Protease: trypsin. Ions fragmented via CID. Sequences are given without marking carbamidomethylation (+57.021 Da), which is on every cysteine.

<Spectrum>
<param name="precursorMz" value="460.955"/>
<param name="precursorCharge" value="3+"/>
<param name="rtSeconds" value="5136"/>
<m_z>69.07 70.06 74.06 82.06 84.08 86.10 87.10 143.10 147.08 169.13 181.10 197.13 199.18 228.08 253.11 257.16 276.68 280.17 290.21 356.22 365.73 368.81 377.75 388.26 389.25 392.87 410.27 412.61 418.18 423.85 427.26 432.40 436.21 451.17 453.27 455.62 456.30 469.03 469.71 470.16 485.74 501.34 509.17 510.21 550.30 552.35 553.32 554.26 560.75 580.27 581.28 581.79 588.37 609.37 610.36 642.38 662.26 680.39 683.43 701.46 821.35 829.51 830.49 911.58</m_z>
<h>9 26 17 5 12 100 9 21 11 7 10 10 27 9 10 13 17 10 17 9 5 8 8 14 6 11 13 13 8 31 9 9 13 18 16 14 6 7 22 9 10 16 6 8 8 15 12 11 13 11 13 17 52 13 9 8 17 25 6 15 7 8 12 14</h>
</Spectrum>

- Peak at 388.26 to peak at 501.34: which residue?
  Gap 113.08: leucine or isoleucine (L/I), residue mass 113.08.

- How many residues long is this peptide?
  The peptide is 13 residues long.

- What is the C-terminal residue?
  Lysine, i.e. K.

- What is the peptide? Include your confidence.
  1. ILEPVGALSIIQK, 0.99

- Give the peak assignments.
  70.06 -> imm(P), 74.06 -> y1++, 86.10 -> imm(L/I), 197.13 -> internal PV, 199.18 -> a2, 257.16 -> y2-H2O, 356.22 -> b3, 377.75 -> y7-H2O++, 388.26 -> y3, 453.27 -> b4, 501.34 -> y4, 552.35 -> b5, 588.37 -> y5, 609.37 -> b6, 680.39 -> b7, 683.43 -> y6-H2O, 701.46 -> y6, 829.51 -> y8, 911.58 -> y9-NH3